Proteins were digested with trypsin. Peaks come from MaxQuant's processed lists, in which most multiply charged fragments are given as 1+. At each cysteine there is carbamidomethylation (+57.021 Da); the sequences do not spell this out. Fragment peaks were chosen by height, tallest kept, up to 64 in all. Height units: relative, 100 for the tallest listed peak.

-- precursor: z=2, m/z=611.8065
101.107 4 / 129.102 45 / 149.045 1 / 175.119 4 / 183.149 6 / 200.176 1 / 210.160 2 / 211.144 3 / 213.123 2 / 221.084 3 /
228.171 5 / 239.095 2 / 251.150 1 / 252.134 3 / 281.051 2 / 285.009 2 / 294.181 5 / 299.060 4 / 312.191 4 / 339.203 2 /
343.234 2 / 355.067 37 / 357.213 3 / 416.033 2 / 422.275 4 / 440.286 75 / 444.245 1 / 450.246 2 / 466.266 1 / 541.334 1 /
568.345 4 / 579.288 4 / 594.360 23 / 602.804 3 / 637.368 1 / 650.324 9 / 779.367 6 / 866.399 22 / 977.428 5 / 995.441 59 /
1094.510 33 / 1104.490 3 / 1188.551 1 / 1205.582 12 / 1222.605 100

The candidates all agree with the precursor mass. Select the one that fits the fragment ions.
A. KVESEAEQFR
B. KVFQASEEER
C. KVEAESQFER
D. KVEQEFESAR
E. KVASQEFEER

A
Counting the matched b and y ions gives 11 for A, 4 for B, 7 for C, 6 for D and 4 for E.

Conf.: confident, 99%
Marked peaks:
p: 1222.605
y8: 995.441
y9: 1094.510
y7: 866.399
y5: 650.324
y6: 779.367
y8-H2O: 977.428
b2: 228.171
a1: 101.107
y1: 175.119
y4: 579.288
b3: 357.213
p-H2O++: 602.804
b2-NH3: 211.144
b2-H2O: 210.160
y3: 450.246
b3-H2O: 339.203
a2: 200.176
b4: 444.245